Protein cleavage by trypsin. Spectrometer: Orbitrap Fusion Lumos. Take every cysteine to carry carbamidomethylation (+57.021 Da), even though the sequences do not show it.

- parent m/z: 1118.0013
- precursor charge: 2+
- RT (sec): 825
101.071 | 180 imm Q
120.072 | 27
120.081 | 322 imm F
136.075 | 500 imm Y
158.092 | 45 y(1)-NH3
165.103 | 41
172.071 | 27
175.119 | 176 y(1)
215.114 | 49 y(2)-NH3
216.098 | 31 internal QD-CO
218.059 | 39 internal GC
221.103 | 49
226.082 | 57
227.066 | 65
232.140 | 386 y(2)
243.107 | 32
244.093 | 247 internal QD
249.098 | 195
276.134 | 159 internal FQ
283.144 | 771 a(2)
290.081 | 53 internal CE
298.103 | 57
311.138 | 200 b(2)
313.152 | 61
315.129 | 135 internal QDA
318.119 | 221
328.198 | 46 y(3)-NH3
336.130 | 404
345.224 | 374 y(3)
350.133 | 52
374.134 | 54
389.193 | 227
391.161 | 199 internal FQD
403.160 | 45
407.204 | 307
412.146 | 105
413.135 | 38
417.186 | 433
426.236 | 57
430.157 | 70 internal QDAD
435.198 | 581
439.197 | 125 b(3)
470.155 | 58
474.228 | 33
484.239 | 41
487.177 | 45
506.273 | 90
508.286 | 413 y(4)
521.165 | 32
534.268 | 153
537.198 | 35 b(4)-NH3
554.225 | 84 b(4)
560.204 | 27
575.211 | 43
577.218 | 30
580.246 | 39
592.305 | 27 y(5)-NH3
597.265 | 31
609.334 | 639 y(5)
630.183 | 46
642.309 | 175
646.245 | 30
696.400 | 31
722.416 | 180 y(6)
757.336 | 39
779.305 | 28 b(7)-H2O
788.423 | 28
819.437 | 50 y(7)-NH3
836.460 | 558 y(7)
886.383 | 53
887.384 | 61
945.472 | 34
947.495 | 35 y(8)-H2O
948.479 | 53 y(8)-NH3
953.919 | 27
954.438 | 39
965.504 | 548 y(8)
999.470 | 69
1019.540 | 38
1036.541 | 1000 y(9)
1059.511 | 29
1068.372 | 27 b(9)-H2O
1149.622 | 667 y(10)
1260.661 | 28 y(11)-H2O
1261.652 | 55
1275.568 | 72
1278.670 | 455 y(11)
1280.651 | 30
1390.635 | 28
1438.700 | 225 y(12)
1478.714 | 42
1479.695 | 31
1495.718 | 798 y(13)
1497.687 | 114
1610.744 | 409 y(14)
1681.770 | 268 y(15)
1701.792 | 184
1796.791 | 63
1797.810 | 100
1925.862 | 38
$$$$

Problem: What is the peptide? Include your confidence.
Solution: YFQDADGCELAENITYLGR
Est. probability: 0.99

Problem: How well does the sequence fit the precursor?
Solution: Referenced to the computed m/z of 1118.0048, the error is -3.1 ppm.

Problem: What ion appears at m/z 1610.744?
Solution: The signal at m/z 1610.744 is annotated y(14): the last 14 residues (DGCELAENITYLGR), charge 1+.

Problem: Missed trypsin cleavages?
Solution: None were missed.

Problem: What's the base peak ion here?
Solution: m/z 1036.541: y(9), the last 9 residues (AENITYLGR), charge 1+.